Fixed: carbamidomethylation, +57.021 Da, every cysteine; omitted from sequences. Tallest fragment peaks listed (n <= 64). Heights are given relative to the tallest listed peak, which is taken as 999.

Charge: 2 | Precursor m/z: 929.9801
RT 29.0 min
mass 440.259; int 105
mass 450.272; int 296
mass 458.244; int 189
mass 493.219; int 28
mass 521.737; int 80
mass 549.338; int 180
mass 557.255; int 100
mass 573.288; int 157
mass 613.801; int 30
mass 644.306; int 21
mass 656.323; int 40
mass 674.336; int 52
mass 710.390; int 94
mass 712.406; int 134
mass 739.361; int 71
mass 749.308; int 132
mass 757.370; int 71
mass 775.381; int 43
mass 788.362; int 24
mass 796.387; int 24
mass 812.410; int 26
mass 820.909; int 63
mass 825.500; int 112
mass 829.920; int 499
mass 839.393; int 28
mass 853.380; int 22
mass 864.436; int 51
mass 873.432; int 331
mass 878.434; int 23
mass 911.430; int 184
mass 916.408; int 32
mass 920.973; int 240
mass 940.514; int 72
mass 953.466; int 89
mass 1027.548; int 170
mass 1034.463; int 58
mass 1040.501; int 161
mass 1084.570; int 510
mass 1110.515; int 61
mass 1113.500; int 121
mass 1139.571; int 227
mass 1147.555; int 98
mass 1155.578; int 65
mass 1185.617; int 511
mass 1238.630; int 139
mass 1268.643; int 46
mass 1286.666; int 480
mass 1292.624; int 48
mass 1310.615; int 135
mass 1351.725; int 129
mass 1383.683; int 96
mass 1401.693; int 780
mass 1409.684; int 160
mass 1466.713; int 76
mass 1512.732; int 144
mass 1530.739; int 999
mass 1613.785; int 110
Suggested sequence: LSKEDTTGSDLYVGFVK (confidence 99%)
Modifications: none; Chemical formula: C83H131N19O29; Error: +5.2 ppm; Explained intensity: 75%; Cleavages seen: 15 of 16; Neutral mass: 1857.946 Da; Order not shown by the fragments: V16-K17
Fragment ions:
mass 440.259; int 105; ann ?
mass 450.272; int 296; ann y4
mass 458.244; int 189; ann ?
mass 493.219; int 28; ann ?
mass 521.737; int 80; ann ?
mass 549.338; int 180; ann y5
mass 557.255; int 100; ann ?
mass 573.288; int 157; ann b5
mass 613.801; int 30; ann ?
mass 644.306; int 21; ann ?
mass 656.323; int 40; ann b6-H2O
mass 674.336; int 52; ann b6
mass 710.390; int 94; ann ?
mass 712.406; int 134; ann y6
mass 739.361; int 71; ann ?
mass 749.308; int 132; ann ?
mass 757.370; int 71; ann b7-H2O
mass 775.381; int 43; ann b7
mass 788.362; int 24; ann ?
mass 796.387; int 24; ann ?
mass 812.410; int 26; ann ?
mass 820.909; int 63; ann y15-H2O^2+
mass 825.500; int 112; ann y7
mass 829.920; int 499; ann y15^2+
mass 839.393; int 28; ann ?
mass 853.380; int 22; ann ?
mass 864.436; int 51; ann y16-H2O^2+
mass 873.432; int 331; ann y16^2+
mass 878.434; int 23; ann ?
mass 911.430; int 184; ann ?
mass 916.408; int 32; ann ?
mass 920.973; int 240; ann precursor-H2O^2+
mass 940.514; int 72; ann y8
mass 953.466; int 89; ann ?
mass 1027.548; int 170; ann y9
mass 1034.463; int 58; ann b10
mass 1040.501; int 161; ann ?
mass 1084.570; int 510; ann y10
mass 1110.515; int 61; ann ?
mass 1113.500; int 121; ann ?
mass 1139.571; int 227; ann ?
mass 1147.555; int 98; ann b11
mass 1155.578; int 65; ann ?
mass 1185.617; int 511; ann y11
mass 1238.630; int 139; ann ?
mass 1268.643; int 46; ann y12-H2O
mass 1286.666; int 480; ann y12
mass 1292.624; int 48; ann ?
mass 1310.615; int 135; ann b12
mass 1351.725; int 129; ann ?
mass 1383.683; int 96; ann y13-H2O
mass 1401.693; int 780; ann y13
mass 1409.684; int 160; ann b13
mass 1466.713; int 76; ann b14
mass 1512.732; int 144; ann y14-H2O
mass 1530.739; int 999; ann y14
mass 1613.785; int 110; ann b15

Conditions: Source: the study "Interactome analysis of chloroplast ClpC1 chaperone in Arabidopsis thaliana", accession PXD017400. Organism(s): Arabidopsis thaliana. In vivo substrate trapping of the chloroplast chaperone CLPC1 in Arabidopsis thaliana. Rosette leaf extracts from plants expressing STREPII-tagged CLPC1 wild type or a Walker B trap mutant were affinity purified and analysed by gel-slice LC-MS/MS to find enriched interactors. The sample: material: rosette leaf, StrepTactin affinity eluate. The digest was prepared with trypsin. The instrument used was Q Exactive.